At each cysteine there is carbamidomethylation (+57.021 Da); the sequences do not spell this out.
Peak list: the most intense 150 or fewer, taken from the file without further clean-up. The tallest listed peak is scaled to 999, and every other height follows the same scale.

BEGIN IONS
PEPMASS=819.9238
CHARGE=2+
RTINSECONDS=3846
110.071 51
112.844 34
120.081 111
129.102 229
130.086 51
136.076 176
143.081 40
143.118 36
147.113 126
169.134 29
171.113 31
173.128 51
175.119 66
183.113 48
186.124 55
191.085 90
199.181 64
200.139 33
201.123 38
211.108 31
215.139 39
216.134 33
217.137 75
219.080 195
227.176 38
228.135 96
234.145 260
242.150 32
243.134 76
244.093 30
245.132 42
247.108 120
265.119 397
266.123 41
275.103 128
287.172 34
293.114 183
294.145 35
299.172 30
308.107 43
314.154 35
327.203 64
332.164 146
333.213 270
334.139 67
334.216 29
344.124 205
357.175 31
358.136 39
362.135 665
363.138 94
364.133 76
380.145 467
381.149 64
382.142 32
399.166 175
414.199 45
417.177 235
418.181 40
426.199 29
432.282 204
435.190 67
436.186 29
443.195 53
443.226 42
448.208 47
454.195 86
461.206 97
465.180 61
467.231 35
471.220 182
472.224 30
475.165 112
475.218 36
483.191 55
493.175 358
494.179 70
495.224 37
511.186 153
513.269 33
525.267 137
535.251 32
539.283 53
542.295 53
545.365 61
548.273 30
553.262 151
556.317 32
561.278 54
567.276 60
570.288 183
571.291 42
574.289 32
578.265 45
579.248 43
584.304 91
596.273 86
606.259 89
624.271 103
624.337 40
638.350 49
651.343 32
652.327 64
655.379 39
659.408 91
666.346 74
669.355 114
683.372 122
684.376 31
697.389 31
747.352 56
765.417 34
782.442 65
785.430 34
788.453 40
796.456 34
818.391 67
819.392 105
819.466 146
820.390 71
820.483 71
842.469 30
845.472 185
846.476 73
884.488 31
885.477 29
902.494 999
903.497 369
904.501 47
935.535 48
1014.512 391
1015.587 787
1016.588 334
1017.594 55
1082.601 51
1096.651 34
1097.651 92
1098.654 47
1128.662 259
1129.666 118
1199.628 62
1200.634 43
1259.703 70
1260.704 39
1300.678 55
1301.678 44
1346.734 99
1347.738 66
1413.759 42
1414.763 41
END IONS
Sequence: EYSMIIGGENLVVSK - 99%
PTMs: none; Error: -0.3 ppm; Backbone bonds with an ion: 13 of 14; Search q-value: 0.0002; Observed mass: 1637.833 Da
Annotated peaks: [(129.10, "y1-H2O"), (130.09, "y1-NH3"), (136.08, "imm Y"), (143.12, "IG-CO internal"), (147.11, "y1"), (171.11, "IG internal"), (191.09, "SM-CO internal"), (199.18, "II-CO internal"), (216.13, "y2-H2O"), (217.14, "MI-CO internal"), (219.08, "SM internal"), (227.18, "II internal"), (234.15, "y2"), (244.09, "EN internal"), (245.13, "MI internal"), (265.12, "a2"), (266.12, "a2 M+1"), (275.10, "b2-H2O"), (293.11, "b2"), (314.15, "SMI-H2O internal"), (327.20, "NLV internal"), (332.16, "SMI internal"), (333.21, "y3"), (334.22, "y3 M+1"), (357.18, "ENL internal"), (358.14, "GGEN internal"), (362.14, "b3-H2O"), (363.14, "b3-H2O M+1"), (364.13, "YSM-H2O internal"), (380.15, "b3"), (381.15, "b3 M+1"), (382.14, "YSM internal"), (414.20, "GENL internal"), (432.28, "y4"), (483.19, "a4"), (493.18, "b4-H2O"), (494.18, "b4-H2O M+1"), (495.22, "YSMI internal"), (511.19, "b4"), (545.37, "y5"), (556.32, "y11-NH3^2"), (596.27, "a5"), (606.26, "b5-H2O"), (624.27, "b5"), (659.41, "y6"), (788.45, "y7"), (845.47, "y8"), (846.48, "y8 M+1"), (884.49, "y9-H2O"), (902.49, "y9"), (903.50, "y9 M+1"), (904.50, "y9 M+2"), (1015.59, "y10"), (1016.59, "y10 M+1"), (1017.59, "y10 M+2"), (1128.66, "y11"), (1129.67, "y11 M+1"), (1259.70, "y12"), (1260.70, "y12 M+1"), (1346.73, "y13"), (1347.74, "y13 M+1")]
Another precursor seems to contribute: LNNDNMALGVLTGKPVAWGGSQGR (3+, m/z 819.09): y1 175.12, b2 228.14, y6 561.28, y7 747.35, y8 818.39, y10 1014.51, y12 1199.63, y13 1300.68, y14 1413.76

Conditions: Proteolytic enzyme: trypsin. Setup: Orbitrap Exploris 480, HCD.